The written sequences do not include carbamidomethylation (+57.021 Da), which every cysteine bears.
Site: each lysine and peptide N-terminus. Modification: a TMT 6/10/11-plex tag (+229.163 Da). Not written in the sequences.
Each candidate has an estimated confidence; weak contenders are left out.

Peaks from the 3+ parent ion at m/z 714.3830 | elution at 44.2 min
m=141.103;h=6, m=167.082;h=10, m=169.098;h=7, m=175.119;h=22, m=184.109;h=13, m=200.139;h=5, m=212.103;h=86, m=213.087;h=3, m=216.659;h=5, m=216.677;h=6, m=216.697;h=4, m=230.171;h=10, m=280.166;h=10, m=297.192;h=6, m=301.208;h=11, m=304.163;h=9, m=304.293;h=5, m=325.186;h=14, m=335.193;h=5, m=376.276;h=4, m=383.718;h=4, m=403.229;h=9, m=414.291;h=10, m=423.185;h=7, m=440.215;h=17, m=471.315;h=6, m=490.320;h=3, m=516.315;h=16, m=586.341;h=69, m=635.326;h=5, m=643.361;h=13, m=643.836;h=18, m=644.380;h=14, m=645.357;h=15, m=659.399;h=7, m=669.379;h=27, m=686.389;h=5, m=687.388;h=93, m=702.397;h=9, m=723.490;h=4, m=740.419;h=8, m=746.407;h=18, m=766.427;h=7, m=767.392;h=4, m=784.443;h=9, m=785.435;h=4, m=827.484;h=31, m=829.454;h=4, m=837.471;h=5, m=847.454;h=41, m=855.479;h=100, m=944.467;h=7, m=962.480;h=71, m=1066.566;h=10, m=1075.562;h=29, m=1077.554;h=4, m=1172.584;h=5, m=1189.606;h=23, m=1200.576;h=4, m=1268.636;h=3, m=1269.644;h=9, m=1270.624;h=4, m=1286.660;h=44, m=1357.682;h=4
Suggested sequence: ALGDTPAPNIDTTELVER
Chance of being right: 99%
Modifications: only the fixed ones
Formula: C89[13C]4H154N23[15N]O33
Precursor error: +2.7 ppm
Cleavages seen: 17 of 17
Order not shown by the fragments: none
Marked peaks: int. PA-CO = 141.10; int. PA = 169.10; y1 = 175.12; int. PN-CO = 184.11; int. PN = 212.10; cleaved tag = 230.17; b1 = 301.21; y2 = 304.16; int. PNI = 325.19; y3 = 403.23; b2 = 414.29; int. PNID = 440.22; b3 = 471.32; y4 = 516.32; b4 = 586.34; y11-NH3²⁺ = 635.33; y11²⁺ = 643.84; y5 = 645.36; b5-H2O = 669.38; b5 = 687.39; y6 = 746.41; b6-H2O = 766.43; b6 = 784.44; a7 = 827.48; b7-H2O = 837.47; y7 = 847.45; b7 = 855.48; y8-H2O = 944.47; y8 = 962.48; b9 = 1066.57; y9 = 1075.56; y10-NH3 = 1172.58; y10 = 1189.61; y11-NH3 = 1269.64; y11 = 1286.66

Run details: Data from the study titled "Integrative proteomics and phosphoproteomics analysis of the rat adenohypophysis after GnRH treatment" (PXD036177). Species: Rattus norvegicus. Recorded for this sample: material: adenohypophysis; multiplexed conditions: negative control and GnRH (gonadorelin) treated. Protein digestion was performed with trypsin. Setup: Q Exactive HF, HCD.